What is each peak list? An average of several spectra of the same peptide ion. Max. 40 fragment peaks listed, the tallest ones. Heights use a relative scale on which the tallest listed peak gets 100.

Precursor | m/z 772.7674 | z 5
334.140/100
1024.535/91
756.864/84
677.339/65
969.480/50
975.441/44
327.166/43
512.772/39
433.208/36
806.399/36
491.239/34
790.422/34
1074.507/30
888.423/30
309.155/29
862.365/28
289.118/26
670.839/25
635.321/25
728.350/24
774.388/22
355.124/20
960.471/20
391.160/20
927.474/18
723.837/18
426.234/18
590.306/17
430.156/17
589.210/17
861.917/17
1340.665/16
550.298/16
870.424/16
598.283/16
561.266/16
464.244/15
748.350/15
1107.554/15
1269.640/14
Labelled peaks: 491.239 (y4), 590.306 (y5), 677.339 (y6), 790.422 (y7), 927.474 (y8), 464.244 (y8++), 1024.535 (y9), 512.772 (y9++), 1269.640 (y12), 635.321 (y12++), 1340.665 (y13), 670.839 (y13++), 728.350 (y14++), 756.864 (y15++), 806.399 (y16++), 870.424 (y17++), 969.480 (y19++), 334.140 (b3), 433.208 (b4), 561.266 (b5), 862.365 (b8), 975.441 (b9), 1074.507 (b10), 748.350 (y15-NH3++), 861.917 (y17-NH3++), 960.471 (y19-H2O++), 309.155 (PTQ-H2O internal), 327.166 (PTQ internal), 391.160 (NEF internal), 426.234 (PTQV internal), 430.156 (QGED internal), 598.283 (PTQVGD internal)
Leading candidate: DAFVQGEDIVLSEENEFPTQVGDASGTPHLSVGC(cam)VR
Assignment confidence: near certain
Molecular formula: C165H255N45O60S; Theoretical neutral mass: 3858.8007 Da; Intensity explained: 87%; Bond coverage: 19 of 35; Protein: USG-1 protein (usg, P08390); Location: 263-298

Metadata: The sample was taken from Escherichia coli. The fragments were produced by HCD.